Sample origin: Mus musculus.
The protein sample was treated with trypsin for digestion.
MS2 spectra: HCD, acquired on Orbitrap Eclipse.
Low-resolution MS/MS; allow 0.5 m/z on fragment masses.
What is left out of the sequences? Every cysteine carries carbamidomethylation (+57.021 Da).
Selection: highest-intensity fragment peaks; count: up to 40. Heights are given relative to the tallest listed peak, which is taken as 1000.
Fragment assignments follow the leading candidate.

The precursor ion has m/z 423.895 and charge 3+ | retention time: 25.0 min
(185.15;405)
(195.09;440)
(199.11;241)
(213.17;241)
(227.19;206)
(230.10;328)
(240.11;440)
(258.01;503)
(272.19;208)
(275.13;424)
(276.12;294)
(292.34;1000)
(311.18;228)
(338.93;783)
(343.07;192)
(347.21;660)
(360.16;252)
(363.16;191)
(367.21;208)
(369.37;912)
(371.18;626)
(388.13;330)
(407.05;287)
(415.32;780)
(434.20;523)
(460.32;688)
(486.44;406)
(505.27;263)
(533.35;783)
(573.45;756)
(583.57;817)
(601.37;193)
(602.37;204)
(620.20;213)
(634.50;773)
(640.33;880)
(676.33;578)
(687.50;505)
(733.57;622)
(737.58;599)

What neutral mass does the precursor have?
1268.663 Da, the result of (m/z minus 1.00728) times 3.

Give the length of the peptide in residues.
13 residues in total.

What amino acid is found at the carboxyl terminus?
Arginine [R].

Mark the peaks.
b2 at 195.09, y2 at 272.19, b3 or y5(2+) at 292.34, b4 at 363.16, y7(2+) at 369.37, y3 at 371.18, b5 at 434.20, y4 at 486.44, b6 at 533.35, y5 at 583.57, y6 at 640.33, b8 at 687.50, y7 at 737.58

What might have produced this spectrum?
GHPAAVPGPDVPR 0.99

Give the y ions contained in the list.
y2, y3, y4, y5, y6 and y7.